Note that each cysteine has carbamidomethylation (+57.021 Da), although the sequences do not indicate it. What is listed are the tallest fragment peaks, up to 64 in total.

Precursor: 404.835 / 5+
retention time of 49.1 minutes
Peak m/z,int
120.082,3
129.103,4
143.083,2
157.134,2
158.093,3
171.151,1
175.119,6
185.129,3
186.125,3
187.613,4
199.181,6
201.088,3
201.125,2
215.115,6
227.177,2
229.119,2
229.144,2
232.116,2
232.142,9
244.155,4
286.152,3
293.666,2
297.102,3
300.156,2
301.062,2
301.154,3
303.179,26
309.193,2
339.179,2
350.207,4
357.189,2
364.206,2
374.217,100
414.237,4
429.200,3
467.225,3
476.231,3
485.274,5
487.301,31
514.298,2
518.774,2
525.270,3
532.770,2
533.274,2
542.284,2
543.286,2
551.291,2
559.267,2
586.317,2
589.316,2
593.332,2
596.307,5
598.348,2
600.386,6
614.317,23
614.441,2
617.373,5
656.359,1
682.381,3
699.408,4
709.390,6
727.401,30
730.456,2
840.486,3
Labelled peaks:
175.12,y1
303.18,y2
374.22,y3
187.61,y3++
487.30,y4
244.16,y4++
201.13,b2
533.27,b5
682.38,b12++
158.09,y1-NH3
286.15,y2-NH3
357.19,y3-NH3
157.13,internal AI-CO
185.13,internal AI
186.13,internal GK
Leading candidate: LSGKM(+15.99)IESKPLYVAIAQR (more likely than not)
Measured neutral mass: 2019.139 Da

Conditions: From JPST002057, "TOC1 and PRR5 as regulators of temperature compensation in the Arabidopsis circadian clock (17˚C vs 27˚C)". The analysed material came from Arabidopsis thaliana. The peptides come from proteins digested with trypsin. The spectra come from Orbitrap Exploris 480, and fragmentation was by HCD.